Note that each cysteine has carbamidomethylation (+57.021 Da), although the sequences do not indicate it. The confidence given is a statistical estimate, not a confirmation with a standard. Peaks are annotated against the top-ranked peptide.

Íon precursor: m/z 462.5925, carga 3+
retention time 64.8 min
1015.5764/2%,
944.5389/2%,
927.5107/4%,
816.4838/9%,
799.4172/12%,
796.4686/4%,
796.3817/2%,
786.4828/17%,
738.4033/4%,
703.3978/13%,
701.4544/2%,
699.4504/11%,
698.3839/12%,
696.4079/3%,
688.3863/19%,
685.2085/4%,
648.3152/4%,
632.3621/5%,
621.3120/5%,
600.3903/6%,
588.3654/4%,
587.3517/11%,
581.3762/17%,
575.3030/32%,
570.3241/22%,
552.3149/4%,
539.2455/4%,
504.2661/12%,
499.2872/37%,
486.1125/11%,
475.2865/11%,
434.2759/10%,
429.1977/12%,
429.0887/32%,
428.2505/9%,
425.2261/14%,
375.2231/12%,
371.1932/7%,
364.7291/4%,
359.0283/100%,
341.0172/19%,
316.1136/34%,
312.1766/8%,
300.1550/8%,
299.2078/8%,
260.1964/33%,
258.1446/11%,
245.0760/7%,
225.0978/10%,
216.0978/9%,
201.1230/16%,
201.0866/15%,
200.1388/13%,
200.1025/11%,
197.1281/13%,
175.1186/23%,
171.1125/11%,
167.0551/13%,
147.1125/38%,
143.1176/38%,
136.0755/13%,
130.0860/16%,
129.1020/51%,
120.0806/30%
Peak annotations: 129.10: y1-H2O, 130.09: y1-NH3, 147.11: y1, 200.14: b2, 260.20: y2, 299.21: b3, 300.16: int AVE, 316.11: int AED, 371.19: int AVEA, 375.22: y3, 428.25: b4, 429.20: int LAED, 499.29: b5, 504.27: y4, 552.31: b6-H2O, 570.32: b6, 575.30: y5, 688.39: y6, 698.38: b7, 799.42: y7-NH3
Call: KAVEAAQLAEDLK
How sure: 99%
Modifications: none
Elemental formula: C60H104N16O21
Calculated monoisotopic mass: 1384.7562 Da
Precursor error: -0.4 ppm
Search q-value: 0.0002
Precursor neutral mass: 1384.756 Da
Residues whose order the peaks leave open: K1-A2

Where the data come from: Species listed for the study: Homo sapiens and Mus musculus. Cleaved with trypsin. Instrument for these spectra: Orbitrap Exploris 480.